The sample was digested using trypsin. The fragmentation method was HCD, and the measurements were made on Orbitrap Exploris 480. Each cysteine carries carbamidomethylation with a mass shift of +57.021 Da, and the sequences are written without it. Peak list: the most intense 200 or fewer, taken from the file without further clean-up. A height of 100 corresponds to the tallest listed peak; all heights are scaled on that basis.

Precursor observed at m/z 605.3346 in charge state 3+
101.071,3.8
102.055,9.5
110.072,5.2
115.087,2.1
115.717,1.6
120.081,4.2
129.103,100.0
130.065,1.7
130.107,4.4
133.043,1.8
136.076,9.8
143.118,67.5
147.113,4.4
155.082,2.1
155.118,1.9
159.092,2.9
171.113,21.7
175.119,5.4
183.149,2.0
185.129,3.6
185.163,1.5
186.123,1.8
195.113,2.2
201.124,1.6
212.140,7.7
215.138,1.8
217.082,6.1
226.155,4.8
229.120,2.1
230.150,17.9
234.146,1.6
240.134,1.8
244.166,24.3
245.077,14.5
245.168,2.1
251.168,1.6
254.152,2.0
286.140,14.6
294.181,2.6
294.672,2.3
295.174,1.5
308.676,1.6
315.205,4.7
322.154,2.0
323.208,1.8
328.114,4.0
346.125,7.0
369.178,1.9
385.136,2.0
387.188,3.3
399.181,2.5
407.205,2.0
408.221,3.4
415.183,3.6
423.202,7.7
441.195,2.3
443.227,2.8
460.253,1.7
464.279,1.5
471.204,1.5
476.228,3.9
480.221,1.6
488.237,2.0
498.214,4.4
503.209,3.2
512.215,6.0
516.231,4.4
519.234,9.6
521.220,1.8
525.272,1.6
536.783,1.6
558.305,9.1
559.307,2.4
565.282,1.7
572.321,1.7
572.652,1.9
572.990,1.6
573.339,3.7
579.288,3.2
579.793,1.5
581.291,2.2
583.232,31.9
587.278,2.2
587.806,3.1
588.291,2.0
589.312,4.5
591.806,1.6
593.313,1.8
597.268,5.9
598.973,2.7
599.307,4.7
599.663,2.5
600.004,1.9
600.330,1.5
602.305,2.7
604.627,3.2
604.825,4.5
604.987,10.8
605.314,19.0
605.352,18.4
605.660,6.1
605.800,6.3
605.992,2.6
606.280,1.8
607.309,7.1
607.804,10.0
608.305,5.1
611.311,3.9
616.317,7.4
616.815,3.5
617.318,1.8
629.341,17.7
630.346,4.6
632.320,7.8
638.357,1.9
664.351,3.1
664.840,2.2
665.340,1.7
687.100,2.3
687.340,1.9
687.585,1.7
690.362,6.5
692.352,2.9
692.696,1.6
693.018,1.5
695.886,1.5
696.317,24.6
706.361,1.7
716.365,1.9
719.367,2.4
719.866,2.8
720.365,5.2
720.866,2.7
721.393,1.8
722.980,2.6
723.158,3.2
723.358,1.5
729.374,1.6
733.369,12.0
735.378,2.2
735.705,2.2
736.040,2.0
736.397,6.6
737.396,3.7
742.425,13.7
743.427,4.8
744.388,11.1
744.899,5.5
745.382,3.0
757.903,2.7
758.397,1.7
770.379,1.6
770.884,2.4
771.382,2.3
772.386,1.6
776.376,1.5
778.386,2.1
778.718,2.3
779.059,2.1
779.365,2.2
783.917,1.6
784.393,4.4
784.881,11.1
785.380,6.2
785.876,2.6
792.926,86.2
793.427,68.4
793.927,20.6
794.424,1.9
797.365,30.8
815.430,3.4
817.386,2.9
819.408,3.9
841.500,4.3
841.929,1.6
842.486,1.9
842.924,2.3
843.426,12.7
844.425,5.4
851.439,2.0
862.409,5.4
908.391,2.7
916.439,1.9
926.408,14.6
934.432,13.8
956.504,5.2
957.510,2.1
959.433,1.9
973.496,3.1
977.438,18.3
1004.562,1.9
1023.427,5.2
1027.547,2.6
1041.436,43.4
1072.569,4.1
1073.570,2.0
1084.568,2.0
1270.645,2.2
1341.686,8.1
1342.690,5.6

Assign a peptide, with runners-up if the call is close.
TKPPKEEYVIAGWAPK - 0.99

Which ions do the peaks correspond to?
147.11: y1, 244.17: y2, 315.21: y3, 558.31: y5, 629.34: y6, 742.43: y7, 841.50: y8, 1004.56: y9, 792.93: y14++, 230.15: b2, 973.50: b8, 1072.57: b9, 536.78: b9++, 129.10: y1-H2O, 226.16: y2-H2O, 783.92: y14-H2O++, 212.14: b2-H2O, 599.66: precursor-NH3+++, 323.21: int. KPP, 369.18: int. KEE-H2O, 387.19: int. KEE, 581.29: int. PPKEE, 102.06: imm E, 136.08: imm Y, 159.09: imm W, 130.11: y1-H2O 13C, 245.17: y2 13C, 559.31: y5 13C, 630.35: y6 13C, 743.43: y7 13C, 793.43: y14++ 13C, 793.93: y14++ 13C2, 794.42: y14++ 13C3, 1073.57: b9 13C